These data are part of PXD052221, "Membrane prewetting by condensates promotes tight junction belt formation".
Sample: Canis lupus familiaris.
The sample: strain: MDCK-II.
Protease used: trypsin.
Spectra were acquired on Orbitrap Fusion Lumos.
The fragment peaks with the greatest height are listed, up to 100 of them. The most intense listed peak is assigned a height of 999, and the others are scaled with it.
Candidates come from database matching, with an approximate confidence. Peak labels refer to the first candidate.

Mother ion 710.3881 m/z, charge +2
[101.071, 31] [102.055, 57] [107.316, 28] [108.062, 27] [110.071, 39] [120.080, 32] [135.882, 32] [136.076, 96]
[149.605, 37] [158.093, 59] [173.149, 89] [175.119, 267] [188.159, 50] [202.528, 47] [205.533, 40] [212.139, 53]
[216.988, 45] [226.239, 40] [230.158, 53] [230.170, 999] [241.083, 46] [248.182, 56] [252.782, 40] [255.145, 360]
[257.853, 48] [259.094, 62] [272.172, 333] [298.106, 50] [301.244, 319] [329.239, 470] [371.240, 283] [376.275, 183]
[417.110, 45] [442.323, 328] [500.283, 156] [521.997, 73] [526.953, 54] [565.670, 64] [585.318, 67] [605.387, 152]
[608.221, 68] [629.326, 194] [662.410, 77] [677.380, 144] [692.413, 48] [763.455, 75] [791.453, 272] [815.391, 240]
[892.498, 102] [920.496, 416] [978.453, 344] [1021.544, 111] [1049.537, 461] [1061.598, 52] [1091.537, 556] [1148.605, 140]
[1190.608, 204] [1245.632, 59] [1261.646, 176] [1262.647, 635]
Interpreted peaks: y1 175.119; y2 272.172; y3 371.240; y4 500.283; y5 629.326; y7 815.391; y8 978.453; y9 1091.537; b1 329.239; b2 442.323; b3 605.387; b4 662.410; b5 791.453; b6 920.496; b7 1049.537; b8 1148.605; y1-NH3 158.093; y2-NH3 255.145; a1 301.244; a5 763.455; a6 892.498; a7 1021.544; internal-EE-H2O 241.083; internal-EE 259.094; imm(E) 102.055; imm(Y) 136.076; intact tag 230.170
Assignment: (tmt)-VLYGEEEVPR [99%]
Modifications: a TMT 6/10/11-plex tag on the N-terminus
Molecular formula: C61[13C]4H103N14[15N]O20
Precursor mass error: +0.6 ppm
Matched intensity: 72%
Bond coverage: 9 of 9
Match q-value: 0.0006
Precursor neutral mass: 1418.762 Da
Cleavage: one end was not made by the enzyme